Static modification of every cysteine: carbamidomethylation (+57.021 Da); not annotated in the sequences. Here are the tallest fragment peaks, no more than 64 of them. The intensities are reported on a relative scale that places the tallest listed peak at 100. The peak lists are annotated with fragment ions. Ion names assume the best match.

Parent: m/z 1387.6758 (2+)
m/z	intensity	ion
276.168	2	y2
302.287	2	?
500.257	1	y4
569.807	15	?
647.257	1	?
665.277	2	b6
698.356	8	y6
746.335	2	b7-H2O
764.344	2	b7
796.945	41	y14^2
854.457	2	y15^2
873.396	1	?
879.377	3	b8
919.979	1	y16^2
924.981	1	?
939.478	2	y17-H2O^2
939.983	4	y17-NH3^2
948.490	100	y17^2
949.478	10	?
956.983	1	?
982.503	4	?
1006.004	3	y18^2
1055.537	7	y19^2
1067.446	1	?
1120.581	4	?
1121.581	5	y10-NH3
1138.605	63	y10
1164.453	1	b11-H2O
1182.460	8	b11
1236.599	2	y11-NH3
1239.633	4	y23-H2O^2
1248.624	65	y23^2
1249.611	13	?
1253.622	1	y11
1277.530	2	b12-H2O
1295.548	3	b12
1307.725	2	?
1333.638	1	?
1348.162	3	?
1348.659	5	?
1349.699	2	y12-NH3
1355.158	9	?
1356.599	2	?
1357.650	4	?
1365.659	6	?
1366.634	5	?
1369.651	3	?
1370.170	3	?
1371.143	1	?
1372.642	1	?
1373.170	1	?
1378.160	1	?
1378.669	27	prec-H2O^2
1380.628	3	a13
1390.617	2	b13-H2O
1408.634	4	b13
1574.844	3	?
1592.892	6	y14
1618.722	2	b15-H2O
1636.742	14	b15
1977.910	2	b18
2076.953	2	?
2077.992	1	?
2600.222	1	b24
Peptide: YDGTVEVDGMDLILDGQRVPTSHTR
Confidence in the match: near certain
Other contenders: none close
Formula: C117H188N34O42S
Mass error: +1.1 ppm
Explained intensity: 78%
Protein: Glyceraldehyde-3-phosphate dehydrogenase (GAP, D7FSU9)
Position in protein: 97-121
Observed mass: 2773.337 Da

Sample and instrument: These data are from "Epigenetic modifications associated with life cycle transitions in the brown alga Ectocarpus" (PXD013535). Origin (species): Ectocarpus siliculosus. Sample details: strain: Ec32; material: histones from isolated nuclei; extract: acid-extracted histones, SDS-PAGE gel band, protease digest. Protein digestion was performed with trypsin. Spectra were acquired by HCD fragmentation; the instrument was Q Exactive HF-X.